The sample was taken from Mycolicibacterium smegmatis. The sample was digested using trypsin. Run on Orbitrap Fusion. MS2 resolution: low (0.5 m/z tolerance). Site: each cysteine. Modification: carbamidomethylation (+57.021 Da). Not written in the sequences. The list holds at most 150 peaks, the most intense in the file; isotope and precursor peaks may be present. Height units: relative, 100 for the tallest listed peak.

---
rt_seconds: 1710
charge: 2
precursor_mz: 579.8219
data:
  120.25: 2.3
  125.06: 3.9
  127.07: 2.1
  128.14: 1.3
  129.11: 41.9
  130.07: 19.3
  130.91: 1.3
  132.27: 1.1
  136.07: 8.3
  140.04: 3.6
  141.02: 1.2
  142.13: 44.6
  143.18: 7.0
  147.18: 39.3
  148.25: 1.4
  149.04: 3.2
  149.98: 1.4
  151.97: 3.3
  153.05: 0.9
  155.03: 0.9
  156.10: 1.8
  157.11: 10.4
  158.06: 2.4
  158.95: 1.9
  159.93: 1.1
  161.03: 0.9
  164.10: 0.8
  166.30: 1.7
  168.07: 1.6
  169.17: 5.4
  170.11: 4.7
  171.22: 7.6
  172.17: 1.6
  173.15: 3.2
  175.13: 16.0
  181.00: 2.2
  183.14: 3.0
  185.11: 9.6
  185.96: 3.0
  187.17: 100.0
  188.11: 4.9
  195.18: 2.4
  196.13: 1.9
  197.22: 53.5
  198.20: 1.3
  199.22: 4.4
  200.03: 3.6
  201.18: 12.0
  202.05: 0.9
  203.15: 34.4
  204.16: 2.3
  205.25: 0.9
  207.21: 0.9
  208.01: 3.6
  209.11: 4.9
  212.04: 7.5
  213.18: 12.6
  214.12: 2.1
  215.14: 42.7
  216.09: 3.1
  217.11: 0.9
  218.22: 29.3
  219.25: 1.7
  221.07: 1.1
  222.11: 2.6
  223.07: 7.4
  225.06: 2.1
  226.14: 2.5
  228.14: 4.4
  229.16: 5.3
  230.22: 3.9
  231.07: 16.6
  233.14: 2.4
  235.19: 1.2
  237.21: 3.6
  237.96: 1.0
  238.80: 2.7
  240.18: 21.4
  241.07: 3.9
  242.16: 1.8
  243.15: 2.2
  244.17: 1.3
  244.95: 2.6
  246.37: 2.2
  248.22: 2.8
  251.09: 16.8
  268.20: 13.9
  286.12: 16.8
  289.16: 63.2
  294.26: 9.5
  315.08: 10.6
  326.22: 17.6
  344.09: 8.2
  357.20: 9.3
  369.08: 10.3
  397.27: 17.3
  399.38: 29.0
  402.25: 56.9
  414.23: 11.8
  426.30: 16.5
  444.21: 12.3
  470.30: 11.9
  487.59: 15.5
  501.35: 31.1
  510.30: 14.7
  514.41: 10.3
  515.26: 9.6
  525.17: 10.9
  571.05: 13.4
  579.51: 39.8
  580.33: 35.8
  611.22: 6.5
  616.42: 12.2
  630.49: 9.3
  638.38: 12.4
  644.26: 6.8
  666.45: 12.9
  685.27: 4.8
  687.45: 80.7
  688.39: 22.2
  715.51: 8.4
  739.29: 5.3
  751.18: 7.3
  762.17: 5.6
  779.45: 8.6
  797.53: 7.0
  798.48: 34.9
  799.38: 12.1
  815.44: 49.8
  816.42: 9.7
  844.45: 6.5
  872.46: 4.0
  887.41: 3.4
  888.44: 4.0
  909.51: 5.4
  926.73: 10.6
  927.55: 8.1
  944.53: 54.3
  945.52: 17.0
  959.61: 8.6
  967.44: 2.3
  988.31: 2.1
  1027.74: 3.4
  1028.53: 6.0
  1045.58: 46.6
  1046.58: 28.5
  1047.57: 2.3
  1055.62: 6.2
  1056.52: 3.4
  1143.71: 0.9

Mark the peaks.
{"147.18": "y1 +K", "218.22": "y2 +A", "289.16": "y3 +A", "402.25": "y4 +I", "501.35": "y5 +V", "630.49": "y6 +E", "687.45": "y7 +G", "815.44": "y8 +Q", "944.53": "y9 +E", "1045.58": "y10 +T", "215.14": "b2 +IT", "129.11": "y1-H2O", "201.18": "y2-NH3", "797.53": "y8-H2O", "798.48": "y8-NH3", "1028.53": "y10-NH3", "197.22": "b2-H2O", "326.22": "b3-H2O", "739.29": "b7-H2O", "187.17": "a2", "444.21": "a4", "344.09": "b3 or y7 2+", "571.05": "p-H2O 2+", "688.39": "y7 M+1", "799.38": "y8-NH3 M+1", "816.42": "y8 M+1", "945.52": "y9 M+1", "1046.58": "y10 M+1"}

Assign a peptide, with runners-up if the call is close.
ITEQGEVIAAK
Certainty: firm, 99%
Other possibilities: -

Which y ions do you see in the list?
y1, y2, y3, y4, y5, y6, y7, y8, y9 and y10.

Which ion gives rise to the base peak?
The m/z 187.17 peak is a2, meaning the first 2 residues (IT), charge 1+, minus CO.